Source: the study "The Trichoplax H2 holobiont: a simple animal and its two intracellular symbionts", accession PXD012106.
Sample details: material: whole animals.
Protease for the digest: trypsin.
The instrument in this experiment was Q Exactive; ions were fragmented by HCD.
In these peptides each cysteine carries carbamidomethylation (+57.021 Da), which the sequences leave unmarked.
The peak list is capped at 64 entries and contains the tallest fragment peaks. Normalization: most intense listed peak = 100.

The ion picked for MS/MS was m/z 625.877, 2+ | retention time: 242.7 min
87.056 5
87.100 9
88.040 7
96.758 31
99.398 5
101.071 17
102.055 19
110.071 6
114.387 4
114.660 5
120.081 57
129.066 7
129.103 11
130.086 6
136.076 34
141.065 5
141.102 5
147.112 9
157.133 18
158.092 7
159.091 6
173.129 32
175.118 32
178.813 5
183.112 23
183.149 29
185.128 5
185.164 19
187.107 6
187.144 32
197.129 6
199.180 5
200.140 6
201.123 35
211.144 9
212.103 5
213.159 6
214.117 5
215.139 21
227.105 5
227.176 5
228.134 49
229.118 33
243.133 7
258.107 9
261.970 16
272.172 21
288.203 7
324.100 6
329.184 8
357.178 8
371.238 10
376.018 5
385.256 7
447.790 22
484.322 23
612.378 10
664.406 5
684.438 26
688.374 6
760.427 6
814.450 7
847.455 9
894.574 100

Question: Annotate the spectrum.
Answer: 175.118 (y1) | 272.172 (y2) | 371.238 (y3) | 484.322 (y4) | 684.438 (y6) | 894.574 (y8) | 447.790 (y8²⁺) | 129.066 (b2) | 228.134 (b3) | 357.178 (b4) | 158.092 (y1-NH3) | 101.071 (a2) | 200.140 (a3) | 102.055 (Imm-E)

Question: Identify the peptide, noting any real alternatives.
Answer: GAVEPISIIVPR (99%)

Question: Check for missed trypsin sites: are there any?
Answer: None present.